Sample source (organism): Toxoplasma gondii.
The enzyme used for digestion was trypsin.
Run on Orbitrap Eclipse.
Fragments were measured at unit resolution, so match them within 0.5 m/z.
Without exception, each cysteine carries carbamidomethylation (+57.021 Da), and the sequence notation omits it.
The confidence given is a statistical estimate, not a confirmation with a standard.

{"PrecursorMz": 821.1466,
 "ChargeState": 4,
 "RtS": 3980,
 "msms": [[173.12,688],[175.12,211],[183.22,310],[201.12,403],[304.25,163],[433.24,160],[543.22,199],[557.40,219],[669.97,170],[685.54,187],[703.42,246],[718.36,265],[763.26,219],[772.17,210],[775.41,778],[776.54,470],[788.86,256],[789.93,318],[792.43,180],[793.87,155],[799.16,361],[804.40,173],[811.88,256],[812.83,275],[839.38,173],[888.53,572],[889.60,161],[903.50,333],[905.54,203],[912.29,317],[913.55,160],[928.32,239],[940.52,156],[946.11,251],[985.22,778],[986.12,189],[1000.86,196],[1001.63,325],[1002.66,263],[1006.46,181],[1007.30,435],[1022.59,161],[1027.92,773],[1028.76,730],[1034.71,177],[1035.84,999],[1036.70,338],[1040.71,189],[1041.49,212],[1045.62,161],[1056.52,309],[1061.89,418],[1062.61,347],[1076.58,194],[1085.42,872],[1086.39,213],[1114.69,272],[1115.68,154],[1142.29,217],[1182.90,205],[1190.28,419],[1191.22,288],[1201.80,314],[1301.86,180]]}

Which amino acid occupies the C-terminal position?
It is arginine (R).

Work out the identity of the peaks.
175.12 = y_1 +R; 304.25 = y_2 +E; 433.24 = y_3 +E; 718.36 = y_6 +GEV; 775.41 = y_7 +G; 888.53 = y_8 +L; 1001.63 = y_9 +L; 1114.69 = y_10 +L; 1201.80 = y_11 +S; 669.97 = y_12^2+ +H; 799.16 = y_14^2+ +EE; 928.32 = y_16^2+ +EE; 985.22 = y_17^2+ +N; 1035.84 = y_18^2+ +T; 1085.42 = y_19^2+ +V; 1190.28 = y_21^2+ +PI; 793.87 = y_21^3+; 912.29 = y_24^3+ +HAM(+15.99); 1027.92 = y_27^3+ +SLM(+15.99); 1061.89 = y_28^3+ +T; 201.12 = b_2 +VT; 685.54 = b_6; 903.50 = b_8 +AM(+15.99); 557.40 = b_10^2+ +PI; 183.22 = b_2-H2O; 173.12 = a_2; 776.54 = y_7 isotope; 889.60 = y_8 isotope; 1002.66 = y_9 isotope; 1115.68 = y_10 isotope

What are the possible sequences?
VTSLM(+15.99)HAM(+15.99)PIVTNEEEEHSLLLGGEVEER
Match probability: 99%

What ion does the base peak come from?
It is y_18^2+ at m/z 1035.84: the last 18 residues (TNEEEEHSLLLGGEVEER), charge 2+.